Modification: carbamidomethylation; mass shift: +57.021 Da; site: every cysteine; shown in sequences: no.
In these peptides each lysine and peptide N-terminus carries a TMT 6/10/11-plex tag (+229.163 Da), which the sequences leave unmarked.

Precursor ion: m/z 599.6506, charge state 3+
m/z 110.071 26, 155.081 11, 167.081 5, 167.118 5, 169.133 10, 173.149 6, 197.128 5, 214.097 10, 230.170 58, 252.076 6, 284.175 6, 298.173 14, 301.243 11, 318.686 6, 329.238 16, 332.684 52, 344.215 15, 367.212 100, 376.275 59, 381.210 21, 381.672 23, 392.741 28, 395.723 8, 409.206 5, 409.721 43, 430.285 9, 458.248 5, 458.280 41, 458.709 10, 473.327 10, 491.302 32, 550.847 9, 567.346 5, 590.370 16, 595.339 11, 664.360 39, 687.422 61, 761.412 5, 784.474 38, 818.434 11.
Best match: VEHS[Phospho]PGPPPVDK
Match probability: 0.99
PTMs: phosphorylation on S4
Formula: C72[13C]8H128N17[15N]2O25P
Intensity explained: 80%
Taxon: Homo sapiens
Precursor neutral mass: 1795.930 Da
Residues the ladder does not order: P5-G6
Fragment annotation:
376.275 y1
491.302 y2
590.370 y3
687.422 y4
344.215 y4^2
784.474 y5
392.741 y5^2
329.238 b1
458.280 b2
595.339 b3
298.173 b3^2
381.672 b4^2
458.709 b6^2
664.360 b4-H3PO4
332.684 b4-H3PO4^2
761.412 b5-H3PO4
381.210 b5-H3PO4^2
818.434 b6-H3PO4
409.721 b6-H3PO4^2
458.248 b7-H3PO4^2
301.243 a1
430.285 a2
567.346 a3
155.081 int(PG)
169.133 int(PV-CO)
197.128 int(PV)
409.206 int(PPVD)
110.071 Imm-H
230.170 whole tag

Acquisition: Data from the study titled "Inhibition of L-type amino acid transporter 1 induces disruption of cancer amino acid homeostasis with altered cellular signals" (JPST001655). Sample: Homo sapiens. Phosphoproteomics of three human biliary tract cancer cell lines treated briefly with the LAT1 inhibitor JPH203 versus untreated controls. Cells were treated for 15 or 30 minutes to find immediate phosphorylation signaling changes. Sample conditions: material: biliary tract cancer cells; strain: KKU-100; time: 15 min; extract: Fe(III)-IMAC phosphopeptide enrichment. The protein sample was treated with trypsin for digestion. The data come from Q Exactive.